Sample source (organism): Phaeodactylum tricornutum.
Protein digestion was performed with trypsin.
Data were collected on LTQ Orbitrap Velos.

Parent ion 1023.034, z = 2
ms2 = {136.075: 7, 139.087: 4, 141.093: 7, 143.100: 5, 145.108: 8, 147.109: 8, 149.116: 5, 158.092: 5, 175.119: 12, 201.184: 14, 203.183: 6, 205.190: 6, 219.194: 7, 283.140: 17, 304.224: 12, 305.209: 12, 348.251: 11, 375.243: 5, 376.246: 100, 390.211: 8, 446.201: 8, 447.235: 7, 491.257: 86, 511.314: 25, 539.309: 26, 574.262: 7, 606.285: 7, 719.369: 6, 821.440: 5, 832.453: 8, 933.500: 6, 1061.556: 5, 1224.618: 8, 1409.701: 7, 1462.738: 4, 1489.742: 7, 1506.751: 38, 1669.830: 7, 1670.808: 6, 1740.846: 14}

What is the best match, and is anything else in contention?
(itraq8)-AYPGQYQTLLDTGTGR, 99%

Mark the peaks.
{"175.12": "y1", "390.21": "y4", "491.26": "y5", "606.29": "y6", "719.37": "y7", "832.45": "y8", "933.50": "y9", "1061.56": "y10", "1224.62": "y11", "1409.70": "y13", "1506.75": "y14", "1669.83": "y15", "376.25": "b1", "539.31": "b2", "821.44": "b5", "158.09": "y1-NH3", "1489.74": "y14-NH3", "348.25": "a1", "511.31": "a2", "283.14": "int(PGQ)", "446.20": "int(YPGQ)", "574.26": "int(PGQYQ)", "136.08": "imm(Y)"}

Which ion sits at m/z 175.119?
The annotation at m/z 175.119 is y1, which stands for the last residue (R), charge 1+.

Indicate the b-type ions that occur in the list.
b1, b2 and b5.